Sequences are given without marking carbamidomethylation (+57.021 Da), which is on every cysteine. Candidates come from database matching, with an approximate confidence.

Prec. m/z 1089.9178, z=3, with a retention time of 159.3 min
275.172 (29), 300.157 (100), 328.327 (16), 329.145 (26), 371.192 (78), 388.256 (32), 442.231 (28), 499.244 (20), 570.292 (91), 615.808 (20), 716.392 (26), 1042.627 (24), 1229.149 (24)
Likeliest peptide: DALAAGAEISALEGVVEHGLFLNMATSVIIAGK
Estimated confidence: about even
Explained peaks: 275.172 is y3; 388.256 is y4; 300.157 is b3; 371.192 is b4; 442.231 is b5; 499.244 is b6; 570.292 is b7; 329.145 is internal AGAE

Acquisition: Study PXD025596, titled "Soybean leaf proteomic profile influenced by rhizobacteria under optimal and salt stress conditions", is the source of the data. Taxon: Glycine max. Sample details: material: leaf; setting: growth chamber, vermiculite; time: 28 days after planting. Peptides were generated by digestion with trypsin. Instrument: Q Exactive HF.